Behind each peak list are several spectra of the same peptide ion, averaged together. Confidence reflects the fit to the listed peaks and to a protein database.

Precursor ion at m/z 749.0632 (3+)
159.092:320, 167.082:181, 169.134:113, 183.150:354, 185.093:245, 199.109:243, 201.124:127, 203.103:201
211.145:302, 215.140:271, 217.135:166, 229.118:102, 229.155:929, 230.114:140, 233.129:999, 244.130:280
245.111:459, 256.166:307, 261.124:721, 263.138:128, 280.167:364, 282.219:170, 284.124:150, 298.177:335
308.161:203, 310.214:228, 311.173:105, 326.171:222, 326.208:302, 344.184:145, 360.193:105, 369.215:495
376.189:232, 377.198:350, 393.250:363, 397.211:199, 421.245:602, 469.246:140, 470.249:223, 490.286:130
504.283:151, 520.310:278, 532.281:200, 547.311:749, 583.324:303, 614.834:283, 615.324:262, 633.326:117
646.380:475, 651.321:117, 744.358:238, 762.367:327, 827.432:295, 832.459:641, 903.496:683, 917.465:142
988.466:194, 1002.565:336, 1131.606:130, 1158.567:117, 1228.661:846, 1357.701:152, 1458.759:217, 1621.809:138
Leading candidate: VIPS(+43.01)IAYTEPEVAWVGLTEK
Confidence: secure
Modified residues: carbamylation on S4
Formula: C104H161N23O32
Matched intensity: 33%
From protein: Dihydrolipoyl dehydrogenase (lpdA, P0A9P0)
Ions assigned: 159.09 = imm W | 282.22 = a3 | 308.16 = int(PEV-H2O) | 310.21 = b3 | 326.17 = int(PEV) | 344.18 = int(LTE) | 397.21 = int(PEVA) | 490.29 = y4 | 547.31 = y5 | 614.83 = y11++ | 646.38 = y6 | 832.46 = y7 | 903.50 = y8 | 1002.57 = y9 | 1131.61 = y10 | 1228.66 = y11 | 1357.70 = y12 | 1458.76 = y13 | 1621.81 = y14

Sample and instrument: Taxonomy: Escherichia coli. Fragmentation by HCD.